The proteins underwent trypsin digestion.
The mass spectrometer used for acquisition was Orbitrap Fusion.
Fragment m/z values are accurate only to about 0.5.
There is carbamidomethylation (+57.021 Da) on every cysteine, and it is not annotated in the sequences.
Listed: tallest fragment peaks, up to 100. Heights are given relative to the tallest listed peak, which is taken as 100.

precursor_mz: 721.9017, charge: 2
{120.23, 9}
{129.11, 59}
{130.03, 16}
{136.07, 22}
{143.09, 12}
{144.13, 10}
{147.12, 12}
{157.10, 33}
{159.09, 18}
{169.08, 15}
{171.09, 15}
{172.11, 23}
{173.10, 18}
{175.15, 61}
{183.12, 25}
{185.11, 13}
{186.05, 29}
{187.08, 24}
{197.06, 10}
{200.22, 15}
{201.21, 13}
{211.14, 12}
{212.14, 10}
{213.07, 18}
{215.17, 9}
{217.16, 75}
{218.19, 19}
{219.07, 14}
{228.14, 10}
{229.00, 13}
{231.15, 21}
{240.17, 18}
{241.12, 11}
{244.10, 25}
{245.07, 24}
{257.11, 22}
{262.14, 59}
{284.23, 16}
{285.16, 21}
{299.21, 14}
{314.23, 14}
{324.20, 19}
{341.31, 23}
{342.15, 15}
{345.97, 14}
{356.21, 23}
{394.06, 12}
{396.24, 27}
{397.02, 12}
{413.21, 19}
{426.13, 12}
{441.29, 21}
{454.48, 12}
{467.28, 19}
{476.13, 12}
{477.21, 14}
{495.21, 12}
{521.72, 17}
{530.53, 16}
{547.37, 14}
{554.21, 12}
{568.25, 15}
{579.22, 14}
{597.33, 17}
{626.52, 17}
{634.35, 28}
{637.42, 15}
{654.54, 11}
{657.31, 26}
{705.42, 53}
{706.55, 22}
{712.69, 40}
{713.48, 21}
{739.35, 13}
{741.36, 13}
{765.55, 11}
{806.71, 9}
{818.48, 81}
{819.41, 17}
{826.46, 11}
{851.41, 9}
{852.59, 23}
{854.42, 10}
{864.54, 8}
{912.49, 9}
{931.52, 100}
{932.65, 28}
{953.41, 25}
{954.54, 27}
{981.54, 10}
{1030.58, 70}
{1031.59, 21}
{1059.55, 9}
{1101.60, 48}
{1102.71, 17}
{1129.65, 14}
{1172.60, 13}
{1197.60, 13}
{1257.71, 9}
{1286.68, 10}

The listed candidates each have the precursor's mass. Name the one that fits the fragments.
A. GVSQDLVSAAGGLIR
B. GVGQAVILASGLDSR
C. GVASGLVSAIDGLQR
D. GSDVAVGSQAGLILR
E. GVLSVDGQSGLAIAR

GVGQAVILASGLDSR, choice B. b and y ions that find a matching peak: 5 for A, 14 for B, 4 for C, 1 for D and 4 for E.

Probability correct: 99%
Peak annotations: {"a(2)": 129.11, "b(2)": 157.10, "y(1)": 175.15, "a(3)": 186.05, "y(2)-H2O": 244.10, "y(2)": 262.14, "a(4)": 314.23, "b(4)-H2O": 324.20, "b(4)": 342.15, "b(5)-NH3": 396.24, "b(5)": 413.21, "b(6)-NH3": 495.21, "y(5)": 547.37, "y(6)": 634.35, "y(7)": 705.42, "y(7) M+1": 706.55, "p-H2O 2+": 712.69, "y(8)": 818.48, "y(8) M+1": 819.41, "y(9)": 931.52, "y(9) M+1": 932.65, "y(10)": 1030.58, "y(10) M+1": 1031.59, "y(11)": 1101.60, "y(11) M+1": 1102.71, "y(13)": 1286.68}